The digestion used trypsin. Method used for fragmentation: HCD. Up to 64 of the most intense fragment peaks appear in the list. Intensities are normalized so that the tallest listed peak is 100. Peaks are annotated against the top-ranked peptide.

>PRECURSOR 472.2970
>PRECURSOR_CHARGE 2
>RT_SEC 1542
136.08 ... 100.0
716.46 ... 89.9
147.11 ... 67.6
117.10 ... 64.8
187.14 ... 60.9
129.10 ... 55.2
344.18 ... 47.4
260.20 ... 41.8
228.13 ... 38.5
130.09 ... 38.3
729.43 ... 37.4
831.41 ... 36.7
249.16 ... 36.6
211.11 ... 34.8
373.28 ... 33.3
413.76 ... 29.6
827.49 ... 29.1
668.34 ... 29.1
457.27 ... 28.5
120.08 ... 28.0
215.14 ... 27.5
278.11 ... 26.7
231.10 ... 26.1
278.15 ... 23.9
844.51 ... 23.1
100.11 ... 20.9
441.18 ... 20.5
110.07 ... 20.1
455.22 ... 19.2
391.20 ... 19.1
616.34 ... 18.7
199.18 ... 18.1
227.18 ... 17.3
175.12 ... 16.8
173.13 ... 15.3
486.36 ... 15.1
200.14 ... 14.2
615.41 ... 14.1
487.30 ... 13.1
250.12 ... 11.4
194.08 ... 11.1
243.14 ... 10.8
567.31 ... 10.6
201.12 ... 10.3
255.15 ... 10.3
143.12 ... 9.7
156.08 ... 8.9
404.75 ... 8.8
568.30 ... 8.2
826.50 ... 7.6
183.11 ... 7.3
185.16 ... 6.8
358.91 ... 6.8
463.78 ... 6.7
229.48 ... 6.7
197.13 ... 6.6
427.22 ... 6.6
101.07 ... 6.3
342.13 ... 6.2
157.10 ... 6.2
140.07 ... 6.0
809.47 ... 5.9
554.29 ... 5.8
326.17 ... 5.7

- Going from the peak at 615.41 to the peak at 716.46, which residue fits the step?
  Spacing 101.05 -> threonine (T), residue mass 101.05.

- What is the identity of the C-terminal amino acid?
  Lysine, symbol K.

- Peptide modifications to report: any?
  Nope.

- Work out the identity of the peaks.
  716.46: y6
147.11: y1
129.10: y1-H2O
344.18: int(TEI)
260.20: y2
228.13: b2
130.09: y1-NH3
211.11: b2-NH3
373.28: y3
413.76: y7-H2O++
827.49: y7-NH3
844.51: y7
486.36: y4
200.14: a2
615.41: y5
826.50: y7-H2O
101.07: imm(Q)
554.29: b5-NH3
326.17: int(TEI-H2O)

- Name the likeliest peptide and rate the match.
  VQTEILIK
Match confidence: confident, 99%
Probable co-eluting peptide: TLIEAIQR (2+), giving y1 175.12, b2 215.14, b4 457.27, y4 487.30, y5 616.34, y6 729.43